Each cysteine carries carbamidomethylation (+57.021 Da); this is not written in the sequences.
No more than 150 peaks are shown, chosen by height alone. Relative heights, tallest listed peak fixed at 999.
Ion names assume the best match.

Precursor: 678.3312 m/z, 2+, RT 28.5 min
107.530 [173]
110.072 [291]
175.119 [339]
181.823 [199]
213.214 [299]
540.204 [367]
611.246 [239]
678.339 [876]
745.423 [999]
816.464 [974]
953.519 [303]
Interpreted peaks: 110.072: Imm-H; 175.119: y1; 540.204: b5; 611.246: b6; 745.423: y6; 816.464: y7; 953.519: y8
Peptide: SAEDHAIQTVER [good, 90%]
Molecular formula: C55H90N18O22 | Calculated mass: 1354.6477 Da | Matched intensity: 69% | Bond coverage: 4 of 11 | Observed mass: 1354.648 Da

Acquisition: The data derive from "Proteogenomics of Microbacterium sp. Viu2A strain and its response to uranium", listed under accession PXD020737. The specimen is from Microbacterium sp. Recorded for this sample: strain: Viu2A. The peptides result from digestion with trypsin. Mass spectrometer used: Q Exactive HF.